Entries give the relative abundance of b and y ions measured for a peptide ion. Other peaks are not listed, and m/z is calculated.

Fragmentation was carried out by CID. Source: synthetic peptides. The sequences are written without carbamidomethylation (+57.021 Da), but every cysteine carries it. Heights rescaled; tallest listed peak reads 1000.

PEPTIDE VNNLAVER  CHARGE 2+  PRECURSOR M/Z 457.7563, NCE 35
<peaks>
175.119	49 y1
214.119	263 b2
294.179	5 y5 2+
304.162	220 y2
328.162	177 b3
351.201	35 y6 2+
403.230	294 y3
408.222	86 y7 2+
441.246	588 b4
474.267	1000 y4
512.283	122 b5
587.351	240 y5
611.351	96 b6
701.394	567 y6
740.394	50 b7
815.437	83 y7
</peaks>

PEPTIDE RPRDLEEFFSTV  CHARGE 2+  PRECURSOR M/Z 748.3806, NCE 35
<peaks>
219.134	40 y2
254.161	572 b2
306.166	66 y3
384.212	224 b6 2+
410.262	216 b3
448.733	827 b7 2+
453.234	53 y4
522.267	580 b8 2+
525.289	1000 b4
595.801	867 b9 2+
600.303	138 y5
621.804	386 y10 2+
638.373	235 b5
639.317	536 b10 2+
689.841	814 b11 2+
729.345	50 y6
767.416	327 b6
858.388	12 y7
896.458	248 b7
971.472	319 y8
1043.527	59 b8
1086.499	43 y9
1190.595	52 b9
1242.600	551 y10
1277.627	8 b10
1339.653	225 y11
</peaks>

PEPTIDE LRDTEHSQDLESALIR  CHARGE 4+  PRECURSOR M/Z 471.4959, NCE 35
<peaks>
175.119	71 y1
193.113	3 b3 2+
201.147	66 y3 2+
236.666	49 y4 2+
251.461	9 b6 3+
270.192	22 b2
280.182	380 y5 2+
280.472	380 b7 3+
288.203	510 y2
308.158	7 b5 2+
323.158	3 b8 3+
344.703	49 y6 2+
361.500	59 b9 3+
376.688	48 b6 2+
385.219	53 b3
399.195	205 b10 3+
401.245	899 y7 2+
401.287	899 y3
420.204	25 b7 2+
423.558	21 y11 3+
442.209	861 b11 3+
466.572	5 y12 3+
472.324	1 y4
484.233	40 b8 2+
486.267	6 b4
494.899	203 b13 3+
500.255	14 y13 3+
522.788	5 y9 2+
532.594	306 b14 3+
538.597	4 y14 3+
541.747	1000 b9 2+
559.356	546 y5
570.288	42 b15 3+
590.631	35 y15 3+
598.289	985 b10 2+
615.310	69 b5
634.833	10 y11 2+
662.810	531 b11 2+
688.399	110 y6
706.326	265 b12 2+
741.845	364 b13 2+
752.369	3 b6
798.387	25 b14 2+
1082.486	1 b9
</peaks>

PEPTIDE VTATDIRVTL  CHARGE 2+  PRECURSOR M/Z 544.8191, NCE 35
<peaks>
201.123	311 b2
233.150	176 y2
272.160	13 b3
301.205	5 y5 2+
332.218	57 y3
373.208	99 b4
379.214	41 b7 2+
409.243	17 y7 2+
428.748	92 b8 2+
444.761	186 y8 2+
479.272	738 b9 2+
488.235	584 b5
488.319	584 y4
495.285	136 y9 2+
601.319	458 b6
601.403	458 y5
716.430	341 y6
757.420	179 b7
817.478	392 y7
856.489	348 b8
888.515	1000 y8
957.536	110 b9
989.563	72 y9
</peaks>

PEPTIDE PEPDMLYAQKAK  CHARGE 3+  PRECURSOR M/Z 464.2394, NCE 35
<peaks>
147.113	6 y1
218.150	9 y2
227.103	111 b2
237.655	2 y4 2+
273.174	18 y5 2+
324.155	5 b3
346.245	22 y3
354.706	95 y6 2+
411.248	8 y7 2+
439.182	51 b4
474.303	39 y4
476.768	63 y8 2+
534.281	9 y9 2+
545.341	136 y5
570.223	87 b5
582.808	1000 y10 2+
587.284	3 b10 2+
622.803	10 b11 2+
683.307	156 b6
708.404	129 y6
821.488	10 y7
846.370	17 b7
917.407	4 b8
952.528	4 y8
1045.466	1 b9
1173.561	1 b10
</peaks>

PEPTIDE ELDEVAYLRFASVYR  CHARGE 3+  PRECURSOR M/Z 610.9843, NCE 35
<peaks>
175.119	2 y1
219.129	2 y3 2+
243.134	6 b2
262.645	4 y4 2+
298.164	7 y5 2+
338.182	12 y2
358.161	2 b3
371.698	9 y6 2+
437.251	22 y3
449.748	113 y7 2+
487.203	5 b4
506.290	238 y8 2+
524.283	159 y4
545.282	26 b9 2+
586.272	11 b5
587.822	199 y9 2+
595.320	31 y5
623.341	1000 y10 2+
654.335	18 b11 2+
657.309	6 b6
672.875	201 y11 2+
697.851	3 b12 2+
737.396	81 y12 2+
742.388	82 y6
794.910	232 y13 2+
820.372	6 b7
851.452	3 y14 2+
898.489	1 y7
933.456	3 b8
1011.573	1 y8
1089.557	2 b9
1307.663	1 b11
</peaks>

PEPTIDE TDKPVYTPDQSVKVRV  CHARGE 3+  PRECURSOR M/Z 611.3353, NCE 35
<peaks>
173.092	1 b3 2+
187.132	1 y3 2+
217.082	6 b2
221.618	1 b4 2+
251.179	5 y4 2+
271.153	1 b5 2+
274.187	21 y2
300.713	6 y5 2+
344.229	12 y6 2+
345.177	40 b3
352.684	2 b6 2+
373.256	29 y3
403.208	4 b7 2+
408.259	95 y7 2+
442.230	13 b4
451.735	3 b8 2+
465.772	13 y8 2+
501.351	66 y4
509.248	15 b9 2+
514.298	164 y9 2+
541.298	30 b5
564.822	74 y10 2+
573.277	15 b10 2+
600.419	29 y5
616.793	2 b11 2+
646.354	124 y11 2+
666.328	3 b12 2+
687.451	60 y6
695.888	67 y12 2+
704.361	33 b6
730.375	3 b13 2+
744.414	1000 y13 2+
779.909	7 b14 2+
805.409	50 b7
808.462	63 y14 2+
815.510	49 y7
857.960	7 b15 2+
902.462	1 b8
930.537	14 y8
1017.489	46 b9
1027.589	109 y9
1128.637	28 y10
1145.547	2 b10
1232.579	2 b11
1291.700	20 y11
1331.648	2 b12
1390.769	1 y12
1459.743	1 b13
</peaks>

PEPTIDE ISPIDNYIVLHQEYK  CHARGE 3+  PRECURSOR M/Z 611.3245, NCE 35
<peaks>
201.123	60 b2
220.113	1 y3 2+
298.176	2 b3
310.176	28 y2
409.214	3 y6 2+
411.260	2 b4
439.219	3 y3
458.748	5 y7 2+
515.290	1 y8 2+
526.287	5 b5
567.277	6 y4
596.822	4 y9 2+
640.330	1 b6
653.843	19 y10 2+
697.377	1 b12 2+
704.336	9 y5
711.357	52 y11 2+
761.899	21 b13 2+
767.899	31 y12 2+
803.393	1 b7
816.425	1000 y13 2+
843.430	2 b14 2+
859.941	84 y14 2+
916.477	8 b8
916.489	8 y7
1015.546	1 b9
1029.573	1 y8
1128.630	1 b10
1192.636	1 y9
1265.689	1 b11
1306.679	1 y10
</peaks>

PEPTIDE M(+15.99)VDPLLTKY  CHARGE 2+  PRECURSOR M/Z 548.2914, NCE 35
<peaks>
182.081	428 y1
247.111	133 b2
310.176	264 y2
319.200	37 y5 2+
362.138	203 b3
411.224	237 y3
425.239	143 y7 2+
457.754	1000 b8 2+
459.191	73 b4
524.308	254 y4
572.275	91 b5
637.392	50 y5
685.359	238 b6
734.445	340 y6
786.407	315 b7
849.472	306 y7
914.502	497 b8
948.540	25 y8
</peaks>

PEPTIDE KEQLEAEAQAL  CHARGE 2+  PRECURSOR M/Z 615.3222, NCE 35
<peaks>
203.139	79 y2
258.145	9 b2
331.198	39 y3
350.187	1 b6 2+
386.203	30 b3
402.235	73 y4
414.709	10 b7 2+
450.227	66 b8 2+
499.287	121 b4
514.256	214 b9 2+
531.277	93 y5
549.775	1000 b10 2+
602.314	92 y6
628.330	209 b5
699.367	201 b6
731.357	49 y7
828.410	247 b7
844.441	25 y8
899.447	136 b8
972.500	11 y9
1027.505	300 b9
1098.543	41 b10
1101.542	2 y10
</peaks>

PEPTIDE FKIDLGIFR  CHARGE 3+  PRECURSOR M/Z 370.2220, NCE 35
<peaks>
161.597	19 y2 2+
175.119	22 y1
218.139	164 y3 2+
246.650	213 y4 2+
252.644	26 b4 2+
276.171	37 b2
303.192	50 y5 2+
309.186	214 b5 2+
322.187	1000 y2
337.697	165 b6 2+
360.706	2 y6 2+
389.255	6 b3
394.239	323 b7 2+
417.248	46 y7 2+
435.271	257 y3
467.773	5 b8 2+
481.295	67 y8 2+
492.293	379 y4
504.282	106 b4
605.377	19 y5
617.366	173 b5
674.387	329 b6
720.404	1 y6
787.471	16 b7
833.488	1 y7
</peaks>

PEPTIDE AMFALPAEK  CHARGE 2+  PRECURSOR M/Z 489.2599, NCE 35
<peaks>
147.113	7 y1
203.085	259 b2
276.155	5 y2
279.168	2 y5 2+
347.193	7 y3
350.153	158 b3
388.221	559 y7 2+
421.190	153 b4
444.245	379 y4
453.741	59 y8 2+
534.274	253 b5
557.329	278 y5
628.366	359 y6
631.327	6 b6
702.364	6 b7
775.435	1000 y7
831.407	28 b8
906.475	2 y8
</peaks>

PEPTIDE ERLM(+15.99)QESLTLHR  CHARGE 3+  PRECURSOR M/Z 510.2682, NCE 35
<peaks>
175.119	151 y1
200.121	85 b3 2+
213.135	48 y3 2+
263.658	139 y4 2+
286.151	50 b2
312.178	249 y2
320.200	68 y5 2+
337.668	60 b5 2+
363.716	115 y6 2+
399.235	44 b3
402.189	148 b6 2+
425.262	419 y3
428.238	146 y7 2+
445.705	244 b7 2+
492.267	742 y8 2+
502.247	1000 b8 2+
526.310	814 y4
546.270	127 b4
552.771	68 b9 2+
609.313	65 b10 2+
622.327	94 y10 2+
639.394	324 y5
674.329	128 b5
677.843	127 b11 2+
700.377	156 y11 2+
726.426	465 y6
803.372	132 b6
855.468	73 y7
890.404	133 b7
1003.488	35 b8
1104.535	24 b9
1217.620	10 b10
1243.646	2 y10
</peaks>

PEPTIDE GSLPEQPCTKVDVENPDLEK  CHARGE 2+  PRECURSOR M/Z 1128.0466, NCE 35
<peaks>
355.198	166 b4
389.239	160 y3
484.240	11 b5
504.266	30 y4
579.288	2 y10 2+
599.300	5 b11 2+
601.319	509 y5
612.299	83 b6
709.352	10 b7
715.362	355 y6
822.401	203 y14 2+
827.891	44 b15 2+
844.405	220 y7
869.382	74 b8
876.417	3 b16 2+
886.430	117 y15 2+
933.931	21 b17 2+
943.473	487 y8
950.951	17 y16 2+
970.430	42 b9
1058.500	392 y9
1098.525	90 b10
1099.536	63 y19 2+
1157.568	228 y10
1197.593	186 b11
1285.663	116 y11
1312.620	378 b12
1386.711	86 y12
1411.689	192 b13
1540.731	243 b14
1546.742	55 y13
1643.795	1000 y14
1654.774	337 b15
1751.827	11 b16
1771.853	8 y15
1866.854	154 b17
1900.896	15 y16
1979.938	50 b18
</peaks>